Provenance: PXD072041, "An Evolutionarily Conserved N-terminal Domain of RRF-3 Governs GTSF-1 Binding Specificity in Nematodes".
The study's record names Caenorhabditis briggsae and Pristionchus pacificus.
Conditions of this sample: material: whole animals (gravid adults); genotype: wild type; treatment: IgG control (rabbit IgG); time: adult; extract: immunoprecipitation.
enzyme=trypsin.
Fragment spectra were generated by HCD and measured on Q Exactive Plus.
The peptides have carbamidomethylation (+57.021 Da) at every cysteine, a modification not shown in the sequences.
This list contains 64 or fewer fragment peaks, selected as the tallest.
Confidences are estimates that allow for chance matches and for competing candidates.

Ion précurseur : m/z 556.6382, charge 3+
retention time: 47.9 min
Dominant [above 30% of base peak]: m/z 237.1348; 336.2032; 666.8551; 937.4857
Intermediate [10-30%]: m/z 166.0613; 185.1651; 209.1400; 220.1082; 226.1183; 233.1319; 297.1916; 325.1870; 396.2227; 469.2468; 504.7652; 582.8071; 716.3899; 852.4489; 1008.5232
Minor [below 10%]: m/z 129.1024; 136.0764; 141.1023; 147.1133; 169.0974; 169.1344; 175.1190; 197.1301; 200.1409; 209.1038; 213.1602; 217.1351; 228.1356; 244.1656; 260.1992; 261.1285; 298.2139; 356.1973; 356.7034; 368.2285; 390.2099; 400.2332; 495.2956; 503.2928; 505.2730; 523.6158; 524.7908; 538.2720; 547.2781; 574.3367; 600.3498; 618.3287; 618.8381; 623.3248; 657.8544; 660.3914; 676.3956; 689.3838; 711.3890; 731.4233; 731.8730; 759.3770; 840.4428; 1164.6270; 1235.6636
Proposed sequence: VHVPAGVAPEHAISGAR, confident
Calculated monoisotopic mass: 1666.8903 Da
Precursor mass error: +1.5 ppm
Explained intensity: 71%
Backbone bonds with an ion: 12 of 16
Protein: Dihydrolipoyllysine-residue succinyltransferase component of 2-oxoglutarate dehydrogenase complex, mitochondrial (WBGene00272236, A0A2A6CR20)
Residues: 223-239
Species: Pristionchus pacificus
Measured neutral mass: 1666.893 Da
Fragment assignments: 237.1348 b2, 666.8551 y14++, 336.2032 b3, 937.4857 y9, 716.3899 y15++, 1008.5232 y10, 396.2227 int PAGVA, 325.1870 int VPAG, 469.2468 y9++, 209.1400 a2, 582.8071 y12++, 504.7652 y10++, 226.1183 int PAG, 574.3367 y6, 618.3287 y13++, 169.0974 int PA, 175.1190 y1, 356.1973 y7++, 390.2099 y4, 523.6158 y16+++, 503.2928 y5, 711.3890 y7, 141.1023 int PA-CO, 209.1038 int HA, 228.1356 int AGV, 197.1301 int VP, 169.1344 int VP-CO, 731.4233 b8, 657.8544 y14-H2O++